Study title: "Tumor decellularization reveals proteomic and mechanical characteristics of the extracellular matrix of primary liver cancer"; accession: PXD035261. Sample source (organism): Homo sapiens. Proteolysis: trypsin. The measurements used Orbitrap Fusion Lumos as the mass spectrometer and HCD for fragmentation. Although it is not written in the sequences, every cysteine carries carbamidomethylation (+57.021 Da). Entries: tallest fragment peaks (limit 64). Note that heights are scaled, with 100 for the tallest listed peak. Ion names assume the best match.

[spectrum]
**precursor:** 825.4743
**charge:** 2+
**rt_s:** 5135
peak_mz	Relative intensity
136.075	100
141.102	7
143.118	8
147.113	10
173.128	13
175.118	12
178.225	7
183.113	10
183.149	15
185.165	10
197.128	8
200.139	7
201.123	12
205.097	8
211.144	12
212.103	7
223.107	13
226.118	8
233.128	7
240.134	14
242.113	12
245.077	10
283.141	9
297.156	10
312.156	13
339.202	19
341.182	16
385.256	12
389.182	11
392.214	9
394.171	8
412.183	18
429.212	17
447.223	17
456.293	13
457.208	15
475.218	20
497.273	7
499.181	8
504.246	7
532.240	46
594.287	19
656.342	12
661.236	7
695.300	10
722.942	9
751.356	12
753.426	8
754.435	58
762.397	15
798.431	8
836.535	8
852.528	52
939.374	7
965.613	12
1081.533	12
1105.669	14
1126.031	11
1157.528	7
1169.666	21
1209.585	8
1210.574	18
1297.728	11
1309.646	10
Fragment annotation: 175.118 y1 +R, 385.256 y3 +PL, 456.293 y4 +A, 852.528 y8, 965.613 y9 +L, 1169.666 y11 +GM[Oxidation], 1297.728 y12 +Q, 754.435 y14++ +PL, 240.134 b3 +AAP, 1105.669 y11-CH4SO, 339.202 internal-PLQ, 656.342 internal-PLQGM[Oxidation]L
Peptide call: AAPLQGM[Oxidation]LP[Oxidation]GLLAPLR
P(correct): 0.70
Close rivals: another sequence or form (prob. 0.30)
Measured neutral mass: 1648.934 Da